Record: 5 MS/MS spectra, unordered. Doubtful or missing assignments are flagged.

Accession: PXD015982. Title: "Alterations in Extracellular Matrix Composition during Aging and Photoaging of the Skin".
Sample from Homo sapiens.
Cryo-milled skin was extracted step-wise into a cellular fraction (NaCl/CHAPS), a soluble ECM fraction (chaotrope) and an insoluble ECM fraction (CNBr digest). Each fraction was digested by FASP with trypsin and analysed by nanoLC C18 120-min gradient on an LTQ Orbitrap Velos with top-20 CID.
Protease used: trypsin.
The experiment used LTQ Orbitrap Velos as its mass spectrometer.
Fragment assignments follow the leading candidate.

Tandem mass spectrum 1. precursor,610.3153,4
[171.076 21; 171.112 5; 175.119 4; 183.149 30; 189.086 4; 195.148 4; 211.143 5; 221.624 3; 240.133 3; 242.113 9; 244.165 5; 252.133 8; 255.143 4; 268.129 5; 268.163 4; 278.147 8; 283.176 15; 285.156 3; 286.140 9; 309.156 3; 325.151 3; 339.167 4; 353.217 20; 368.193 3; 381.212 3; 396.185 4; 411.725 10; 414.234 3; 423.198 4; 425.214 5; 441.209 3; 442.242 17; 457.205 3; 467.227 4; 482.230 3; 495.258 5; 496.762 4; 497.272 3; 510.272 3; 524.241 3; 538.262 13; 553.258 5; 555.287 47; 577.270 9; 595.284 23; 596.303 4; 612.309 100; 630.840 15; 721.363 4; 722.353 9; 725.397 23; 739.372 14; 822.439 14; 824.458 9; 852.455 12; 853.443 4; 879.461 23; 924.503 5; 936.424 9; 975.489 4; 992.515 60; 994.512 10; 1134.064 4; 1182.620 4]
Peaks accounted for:
* 175.119 = y1
* 442.242 = y4
* 221.624 = y4²⁺
* 555.287 = y5
* 278.147 = y5²⁺
* 612.309 = y6
* 725.397 = y7
* 822.439 = y8
* 411.725 = y8²⁺
* 879.461 = y9
* 992.515 = y10
* 496.762 = y10²⁺
* 252.133 = b3
* 309.156 = b4
* 396.185 = b5
* 467.227 = b6
* 524.241 = b7
* 595.284 = b8
* 255.143 = y2-NH3
* 425.214 = y4-NH3
* 538.262 = y5-NH3
* 975.489 = y10-NH3
* 1134.064 = y25-NH3²⁺
* 577.270 = b8-H2O
* 368.193 = a5
* 171.076 = internal P(ox)G
* 171.112 = internal GL
* 183.149 = internal PI-CO
* 211.143 = internal PI
* 242.113 = internal PGS
* 268.129 = internal P(ox)GP
* 268.163 = internal GPI
* 283.176 = internal PGK
* 285.156 = internal GLN
* 286.140 = internal DGL
* 339.167 = internal PPGS
* 381.212 = internal LP(ox)GP
* 414.234 = internal KDGL
* 441.209 = internal PGSAGA
Top hit: GPPGSAGAPGKDGLNGLP(ox)GPIGP(ox)P(ox)GPR, leaning

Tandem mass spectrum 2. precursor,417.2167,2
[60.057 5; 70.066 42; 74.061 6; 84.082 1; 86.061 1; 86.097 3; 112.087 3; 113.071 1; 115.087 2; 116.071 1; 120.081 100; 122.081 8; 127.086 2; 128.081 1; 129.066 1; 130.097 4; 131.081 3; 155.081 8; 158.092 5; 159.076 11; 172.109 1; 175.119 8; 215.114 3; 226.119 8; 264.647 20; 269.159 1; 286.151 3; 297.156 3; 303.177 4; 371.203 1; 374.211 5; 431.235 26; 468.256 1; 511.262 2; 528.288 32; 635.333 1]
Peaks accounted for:
* 175.119 = y1
* 303.177 = y3
* 374.211 = y4
* 431.235 = y5
* 528.288 = y6
* 264.647 = y6²⁺
* 159.076 = b2
* 158.092 = y1-NH3
* 215.114 = y2-NH3
* 286.151 = y3-NH3
* 511.262 = y6-NH3
* 74.061 = a1
* 131.081 = a2
* 127.086 = internal PG-CO
* 129.066 = internal GA
* 155.081 = internal PG
* 226.119 = internal PGA
* 297.156 = internal PGAA
* 70.066 = imm. P
* 112.087 = imm. R-NH3
* 120.081 = imm. F
Top hit: TGFPGAAGR, confident
Precursor error: -0.4 ppm
Residues the ladder does not order: T1-G2, A7-G8

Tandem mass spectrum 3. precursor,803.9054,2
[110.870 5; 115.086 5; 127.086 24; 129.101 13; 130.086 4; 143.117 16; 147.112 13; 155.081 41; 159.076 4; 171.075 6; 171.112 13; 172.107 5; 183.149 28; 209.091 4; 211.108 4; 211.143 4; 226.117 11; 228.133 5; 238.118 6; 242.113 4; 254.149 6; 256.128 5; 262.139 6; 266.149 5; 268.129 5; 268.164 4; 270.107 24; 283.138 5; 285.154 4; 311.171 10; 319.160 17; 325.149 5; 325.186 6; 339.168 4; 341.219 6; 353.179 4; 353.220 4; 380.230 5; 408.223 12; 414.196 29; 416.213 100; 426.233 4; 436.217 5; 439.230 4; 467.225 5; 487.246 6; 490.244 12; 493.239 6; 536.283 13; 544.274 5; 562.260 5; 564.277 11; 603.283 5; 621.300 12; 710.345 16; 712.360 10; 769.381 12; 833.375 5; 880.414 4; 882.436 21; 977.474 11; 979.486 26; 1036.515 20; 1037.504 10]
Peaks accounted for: none made
Top hit: unknown

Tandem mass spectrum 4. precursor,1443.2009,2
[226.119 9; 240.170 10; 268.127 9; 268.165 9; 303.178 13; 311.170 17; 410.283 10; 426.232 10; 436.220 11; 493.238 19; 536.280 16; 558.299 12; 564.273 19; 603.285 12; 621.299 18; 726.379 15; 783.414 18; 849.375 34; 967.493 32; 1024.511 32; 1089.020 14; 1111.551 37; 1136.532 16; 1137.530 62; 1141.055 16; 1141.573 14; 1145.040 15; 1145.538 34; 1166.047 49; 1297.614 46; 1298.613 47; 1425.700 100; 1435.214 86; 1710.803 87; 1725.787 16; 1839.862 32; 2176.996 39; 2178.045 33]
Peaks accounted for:
* 303.178 = y3
* 558.299 = y6
* 726.379 = y8
* 783.414 = y9
* 967.493 = y11
* 1024.511 = y12
* 1111.551 = y13
* 1297.614 = y15
* 1425.700 = y16
* 1710.803 = y19
* 2176.996 = y25
* 1089.020 = y25²⁺
* 1145.538 = y26²⁺
* 426.232 = b5
* 1136.532 = y26-H2O²⁺
* 1298.613 = y30-H2O²⁺
* 311.170 = b4-H2O
* 226.119 = internal GPA
* 268.127 = internal P(ox)GP
* 268.165 = internal GPI
Top hit: GLTGPIGP(ox)P(ox)GPAGAP(ox)GDKGESGPSGPAGPTGAR, doubtful; GLTGP(ox)IGPP(ox)GPAGAP(ox)GDKGESGPSGPAGPTGAR, doubtful
Localization is not certain.

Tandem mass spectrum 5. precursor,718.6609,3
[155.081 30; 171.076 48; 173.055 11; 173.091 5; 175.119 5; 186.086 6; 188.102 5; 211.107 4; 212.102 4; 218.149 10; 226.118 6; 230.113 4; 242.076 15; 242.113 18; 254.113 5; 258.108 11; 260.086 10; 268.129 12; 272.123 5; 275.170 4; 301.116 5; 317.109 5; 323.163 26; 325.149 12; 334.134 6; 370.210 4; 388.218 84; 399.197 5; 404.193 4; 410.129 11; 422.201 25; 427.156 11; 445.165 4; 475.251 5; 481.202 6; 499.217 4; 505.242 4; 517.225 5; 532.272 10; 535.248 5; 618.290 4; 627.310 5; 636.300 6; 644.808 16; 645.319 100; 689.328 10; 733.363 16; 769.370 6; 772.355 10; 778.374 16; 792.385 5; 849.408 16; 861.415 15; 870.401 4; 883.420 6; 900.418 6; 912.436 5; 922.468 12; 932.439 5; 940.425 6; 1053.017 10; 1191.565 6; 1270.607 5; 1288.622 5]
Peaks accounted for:
* 218.149 = y2
* 275.170 = y3
* 388.218 = y4
* 475.251 = y5
* 532.272 = y6
* 645.319 = y7
* 323.163 = y7²⁺
* 792.385 = y8
* 849.408 = y9
* 1191.565 = y13
* 1288.622 = y14
* 644.808 = y14²⁺
* 778.374 = y17²⁺
* 260.086 = b3
* 317.109 = b4
* 445.165 = b5
* 370.210 = y4-H2O
* 627.310 = y7-H2O
* 1270.607 = y14-H2O
* 636.300 = y14-NH3²⁺
* 769.370 = y17-H2O²⁺
* 242.076 = b3-H2O
* 427.156 = b5-H2O
* 155.081 = internal PG
* 171.076 = internal P(ox)G
* 173.055 = internal DG
* 173.091 = internal TA
* 186.086 = internal GQ
* 211.107 = internal PP(ox)
* 212.102 = internal GTA-H2O
* 226.118 = internal QP
* 230.113 = internal GTA
* 242.113 = internal P(ox)GA
* 254.113 = internal P(ox)GT-H2O
* 258.108 = internal P(ox)GS
* 268.129 = internal GPP(ox)
* 272.123 = internal P(ox)GT
* 301.116 = internal DGQ
* 325.149 = internal GPP(ox)G
* 422.201 = internal PGPP(ox)G
* 499.217 = internal P(ox)GSP(ox)GA
* 535.248 = internal PP(ox)GPP(ox)G
Top hit: GSDGQPGPP(ox)GPP(ox)GTAGFP(ox)GSP(ox)GAK, leaning; GSDGQP(ox)GPPGPP(ox)GTAGFP(ox)GSP(ox)GAK, doubtful
Localization is not certain.